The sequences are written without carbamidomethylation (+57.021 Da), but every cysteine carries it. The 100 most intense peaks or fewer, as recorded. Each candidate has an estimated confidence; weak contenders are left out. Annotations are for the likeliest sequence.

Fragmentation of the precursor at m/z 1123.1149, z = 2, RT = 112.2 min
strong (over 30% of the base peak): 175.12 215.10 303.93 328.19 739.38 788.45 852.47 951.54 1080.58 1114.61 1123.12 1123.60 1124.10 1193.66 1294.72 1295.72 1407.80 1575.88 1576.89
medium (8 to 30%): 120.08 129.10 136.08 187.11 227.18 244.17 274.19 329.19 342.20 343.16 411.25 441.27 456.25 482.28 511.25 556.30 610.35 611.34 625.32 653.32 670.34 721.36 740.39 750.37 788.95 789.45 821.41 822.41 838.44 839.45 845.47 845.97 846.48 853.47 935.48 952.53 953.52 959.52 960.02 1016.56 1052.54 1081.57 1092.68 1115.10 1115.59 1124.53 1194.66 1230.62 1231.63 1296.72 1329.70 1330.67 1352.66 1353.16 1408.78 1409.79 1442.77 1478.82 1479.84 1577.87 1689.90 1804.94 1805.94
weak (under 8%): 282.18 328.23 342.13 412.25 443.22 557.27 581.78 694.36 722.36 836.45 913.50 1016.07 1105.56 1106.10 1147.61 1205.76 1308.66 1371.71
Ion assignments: 1294.72 is y11 | 328.19 is b3 | 1575.88 is y14 | 215.10 is b2 | 1576.89 is y14 iso1 | 1295.72 is y11 iso1 | 1080.58 is y9 | 739.38 is y6 | 1193.66 is y10 | 951.54 is y8 | 852.47 is y7 | 788.45 is y14^2+ | 1407.80 is y12 | 1114.61 is precursor-17^2+ | 175.12 is y1 | 610.35 is y5 | 1115.10 is precursor-17^2+ iso1 | 788.95 is y14^2+ iso1 | 411.25 is y3 | 482.28 is y4 | 845.47 is y15^2+ | 342.20 is internal-ILD | 670.34 is b6 | 274.19 is y2 | 556.30 is b5 | 441.27 is b4 | 1194.66 is y10 iso1 | 838.44 is b8 | 187.11 is a2 | 1478.82 is y13 | 821.41 is b8-17 | 343.16 is internal-LDN | 1296.72 is y11 iso2 | 1689.90 is y15 | 960.02 is y17^2+ iso1 | 653.32 is b6-17 | 329.19 is b3 iso1 | 1804.94 is y16 | 846.48 is y15^2+ iso2 | 845.97 is y15^2+ iso1 | 1805.94 is y16 iso1 | 750.37 is b7-17 | 789.45 is y14^2+ iso2 | 959.52 is y17^2+ | 1052.54 is b10 | 456.25 is internal-ILDN | 740.39 is y6 iso1 | 227.18 is internal-IL | 282.18 is internal-PAL | 1016.07 is y18^2+ | 412.25 is y3 iso1 | 836.45 is y15-18^2+
Top candidate: DVILDNPALTLEVLEQAHVR, 0.99
Modified residues: none
Error: +1.7 ppm
Intensity explained: 67%
Source protein: Protein-glutamine gamma-glutamyltransferase E (Tgm3, Q08189)
Neutral mass: 2244.215 Da

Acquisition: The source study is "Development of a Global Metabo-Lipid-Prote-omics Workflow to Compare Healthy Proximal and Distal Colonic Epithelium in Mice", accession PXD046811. The sample comes from Mus musculus. Experimental condition: genotype: wild type; health: healthy. The protease here was trypsin. Instrument: Q Exactive HF-X; fragmentation: HCD.